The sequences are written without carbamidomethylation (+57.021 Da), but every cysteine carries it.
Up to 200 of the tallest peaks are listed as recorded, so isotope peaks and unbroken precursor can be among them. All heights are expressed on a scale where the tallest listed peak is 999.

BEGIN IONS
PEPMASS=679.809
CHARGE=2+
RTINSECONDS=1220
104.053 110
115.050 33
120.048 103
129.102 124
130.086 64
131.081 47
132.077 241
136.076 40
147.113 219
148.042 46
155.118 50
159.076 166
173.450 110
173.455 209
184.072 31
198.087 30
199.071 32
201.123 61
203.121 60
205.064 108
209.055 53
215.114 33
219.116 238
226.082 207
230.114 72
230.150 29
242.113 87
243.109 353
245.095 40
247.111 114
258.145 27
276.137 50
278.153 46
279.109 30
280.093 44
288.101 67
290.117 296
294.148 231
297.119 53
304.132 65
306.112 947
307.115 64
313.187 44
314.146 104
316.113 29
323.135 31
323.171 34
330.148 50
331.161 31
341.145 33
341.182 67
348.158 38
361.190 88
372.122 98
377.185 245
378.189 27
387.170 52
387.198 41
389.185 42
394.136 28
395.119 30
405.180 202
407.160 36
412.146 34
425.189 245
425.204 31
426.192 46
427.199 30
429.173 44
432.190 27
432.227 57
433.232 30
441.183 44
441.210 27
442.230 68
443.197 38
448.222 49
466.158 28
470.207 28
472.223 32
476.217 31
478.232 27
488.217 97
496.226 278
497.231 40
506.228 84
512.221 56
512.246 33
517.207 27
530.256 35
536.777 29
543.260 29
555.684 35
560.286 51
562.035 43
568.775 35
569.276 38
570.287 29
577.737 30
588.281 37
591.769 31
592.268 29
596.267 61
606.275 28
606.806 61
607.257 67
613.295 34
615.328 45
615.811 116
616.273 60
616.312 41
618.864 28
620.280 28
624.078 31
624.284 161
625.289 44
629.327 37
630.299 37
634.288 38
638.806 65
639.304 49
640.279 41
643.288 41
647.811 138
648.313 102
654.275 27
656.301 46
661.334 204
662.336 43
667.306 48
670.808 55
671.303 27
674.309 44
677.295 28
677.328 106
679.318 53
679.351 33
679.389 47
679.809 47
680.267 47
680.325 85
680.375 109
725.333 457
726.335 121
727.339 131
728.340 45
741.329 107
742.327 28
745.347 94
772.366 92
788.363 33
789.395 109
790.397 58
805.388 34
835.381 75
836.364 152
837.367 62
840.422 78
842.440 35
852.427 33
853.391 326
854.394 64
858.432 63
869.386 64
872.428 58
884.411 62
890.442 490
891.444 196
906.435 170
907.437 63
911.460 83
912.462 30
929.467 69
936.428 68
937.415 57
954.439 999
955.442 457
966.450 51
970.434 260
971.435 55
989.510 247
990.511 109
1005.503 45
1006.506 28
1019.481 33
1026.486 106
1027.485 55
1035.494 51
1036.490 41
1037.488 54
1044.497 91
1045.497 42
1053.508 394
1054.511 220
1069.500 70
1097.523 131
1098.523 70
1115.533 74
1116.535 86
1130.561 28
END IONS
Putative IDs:
1. TGM(+15.99)VTQTQAMM(+15.99)K 90%
2. TGM(+15.99)VTQTQAM(+15.99)MK 10%
Modified residues: oxidation on M3 and oxidation on M11
Elemental formula: C53H95N15O20S3
Explained intensity: 58%
Protein match: Twitching motility protein PilT (pilT, A0AA86E1R3)
Location: 316-327
Taxon: Sulfurospirillum multivorans
Precursor neutral mass: 1357.603 Da
Residues whose order the peaks leave open: T1-G2
Peak labels, assuming the first: 147.113 y1+, 294.148 y2+, 425.189 y3+, 496.226 y4+, 624.284 y5+, 725.333 y6+, 853.391 y7+, 954.439 y8+, 1053.508 y9+, 159.076 b2+, 306.112 b3+, 405.180 b4+, 506.228 b5+, 634.288 b6+, 129.102 y1-H2O+, 130.086 y1-NH3+, 230.150 y2-CH4SO+, 276.137 y2-H2O+, 361.190 y3-CH4SO+, 432.227 y4-CH4SO+, 560.286 y5-CH4SO+, 607.257 y5-NH3+, 661.334 y6-CH4SO+, 789.395 y7-CH4SO+, 835.381 y7-H2O+, 836.364 y7-NH3+, 890.442 y8-CH4SO+, 936.428 y8-H2O+, 937.415 y8-NH3+, 989.510 y9-CH4SO+, 1035.494 y9-H2O+, 591.769 y10-H2O++, 620.280 y11-H2O++, 242.113 b3-CH4SO+, 288.101 b3-H2O+, 341.182 b4-CH4SO+, 387.170 b4-H2O+, 442.230 b5-CH4SO+, 488.217 b5-H2O+, 570.287 b6-CH4SO+, 616.273 b6-H2O+, 131.081 a2+, 377.185 a4+, 478.232 a5+, 647.811 p-CH4SO++, 670.808 p-H2O++, 679.809 p++, 201.123 VT internal, 205.064 GM(+15.99) internal, 219.116 M(+15.99)V-CO internal, 230.114 TQ internal, 247.111 M(+15.99)V internal, 304.132 GM(+15.99)V internal, 330.148 M(+15.99)VT-H2O internal, 331.161 TQT internal, 348.158 M(+15.99)VT internal, 432.190 TQAM internal, 476.217 M(+15.99)VTQ internal, 104.053 imm M, 307.115 b3+ isotope, 378.189 a4+ isotope, 426.192 y3+ isotope, 433.232 y4-CH4SO+ isotope, 497.231 y4+ isotope, 592.268 y10-H2O++ isotope, 625.289 y5+ isotope, 648.313 p-CH4SO++ isotope, 662.336 y6-CH4SO+ isotope, 671.303 p-H2O++ isotope, 726.335 y6+ isotope, 790.397 y7-CH4SO+ isotope, 837.367 y7-NH3+ isotope, 854.394 y7+ isotope, 891.444 y8-CH4SO+ isotope, 955.442 y8+ isotope, 990.511 y9-CH4SO+ isotope, 1036.490 y9-H2O+ isotope, 1054.511 y9+ isotope

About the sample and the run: Species in the dataset: Sulfurospirillum multivorans and Sulfurospirillum cavolei NBRC 109482. The peptides come from proteins digested with trypsin. Note that the data were acquired on Orbitrap Fusion with HCD fragmentation.